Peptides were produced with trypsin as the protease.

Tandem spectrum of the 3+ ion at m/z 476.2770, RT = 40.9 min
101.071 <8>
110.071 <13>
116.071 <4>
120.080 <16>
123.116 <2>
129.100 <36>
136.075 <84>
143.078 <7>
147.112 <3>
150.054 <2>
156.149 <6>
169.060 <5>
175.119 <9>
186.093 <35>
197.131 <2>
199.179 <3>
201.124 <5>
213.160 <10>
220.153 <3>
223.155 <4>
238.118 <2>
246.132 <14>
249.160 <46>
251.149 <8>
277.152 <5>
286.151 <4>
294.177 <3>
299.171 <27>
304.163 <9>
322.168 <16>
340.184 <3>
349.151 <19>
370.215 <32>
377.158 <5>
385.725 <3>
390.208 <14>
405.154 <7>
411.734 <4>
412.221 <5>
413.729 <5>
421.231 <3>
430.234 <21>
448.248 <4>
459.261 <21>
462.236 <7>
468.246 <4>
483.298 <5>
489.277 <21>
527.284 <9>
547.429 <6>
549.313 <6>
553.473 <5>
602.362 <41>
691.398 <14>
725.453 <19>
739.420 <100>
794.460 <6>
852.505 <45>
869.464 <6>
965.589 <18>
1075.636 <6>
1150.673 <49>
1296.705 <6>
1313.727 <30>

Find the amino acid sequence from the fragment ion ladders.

The precursor, m/z 476.2770 with charge state 3+, has neutral mass 1425.809 Da.

y ions in order from the C-terminus, measured from water plus a proton (19.018):
y1 175.119: +156.101 = R
y3 390.208: +215.089 = maybe N + T, or Q + S; order not shown
y4 489.277: +99.069 = V
y5 602.362: +113.085 = L/I
y6 739.420: +137.058 = H
y7 852.505: +113.085 = L/I
y8 965.589: +113.084 = L/I
y10 1150.673: +185.084 = maybe A + N, or G + Q; order not shown
y11 1313.727: +163.054 = Y
The last y ion falls 113.09 short of MH+, which corresponds to L/I

Starting from a proton (1.007), the b series reads from the N-terminus:
b2 277.152: +276.145 = maybe L/I + Y; order not shown
b4 462.236: +185.084 = maybe A + N, or G + Q; order not shown

Sequence with mass gaps: LY<185.084>LLHLV<215.089>R. Any L could be I.

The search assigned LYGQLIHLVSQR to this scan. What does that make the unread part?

185.084: GQ, 185.080 by calculation
215.089: SQ, 215.091 by calculation
The whole peptide comes to 1425.809 Da, against 1425.809 measured.

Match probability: 99%
Marked peaks: y6 at 739.420; imm. Y at 136.075; y10 at 1150.673; a2 at 249.160; y7 at 852.505; y5 at 602.362; y6++ at 370.215; y11 at 1313.727; int GQL at 299.171; y4 at 489.277; int YGQ at 349.151; y8 at 965.589; y3 at 390.208; imm. H at 110.071; int LV at 213.160; y1 at 175.119; int IH at 251.149; imm. Q at 101.071; b4 at 462.236; y9-H2O at 1075.636; y11-NH3 at 1296.705; y8++ at 483.298; b2 at 277.152; int IH-CO at 223.155; y2-NH3 at 286.151